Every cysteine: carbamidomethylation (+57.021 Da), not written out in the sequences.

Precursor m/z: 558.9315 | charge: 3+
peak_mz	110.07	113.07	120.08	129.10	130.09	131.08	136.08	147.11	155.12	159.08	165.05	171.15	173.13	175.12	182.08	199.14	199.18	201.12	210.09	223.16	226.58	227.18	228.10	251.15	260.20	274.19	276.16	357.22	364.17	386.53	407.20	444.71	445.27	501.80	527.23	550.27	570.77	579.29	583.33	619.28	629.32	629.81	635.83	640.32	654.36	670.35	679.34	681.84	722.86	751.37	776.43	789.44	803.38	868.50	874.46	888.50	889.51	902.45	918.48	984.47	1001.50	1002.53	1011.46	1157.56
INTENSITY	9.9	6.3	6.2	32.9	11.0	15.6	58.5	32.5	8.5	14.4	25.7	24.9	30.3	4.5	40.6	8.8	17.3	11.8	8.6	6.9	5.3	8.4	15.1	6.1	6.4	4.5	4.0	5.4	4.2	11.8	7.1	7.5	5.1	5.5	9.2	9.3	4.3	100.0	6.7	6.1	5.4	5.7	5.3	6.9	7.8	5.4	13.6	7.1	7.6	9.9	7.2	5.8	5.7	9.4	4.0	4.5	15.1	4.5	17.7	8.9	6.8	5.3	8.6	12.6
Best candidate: SIRPEATNDKYSMY [99%]
Modifications: none
Elemental formula: C72H111N19O25S
Precursor mass error: +0.4 ppm
Explained intensity: 24%
Order not shown by the fragments: S1-I2, P4-E5, T7-D9, K10-S12
Annotated peaks: 136.08 (Y immonium) | 173.13 (a2) | 182.08 (y1) | 201.12 (b2) | 357.22 (b3) | 583.33 (b5) | 629.32 (b11-H2O++) | 629.81 (b11-NH3++) | 654.36 (b6) | 681.84 (b12++) | 984.47 (b9)

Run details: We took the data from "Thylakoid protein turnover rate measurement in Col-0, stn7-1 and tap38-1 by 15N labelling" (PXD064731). The sample material stems from Arabidopsis thaliana. Conditions of this sample: strain: Col-0; genotype: wild type; treatment: 15N metabolic labelling. The protease used was trypsin. Spectra were acquired by HCD fragmentation; the instrument was Orbitrap Exploris 240.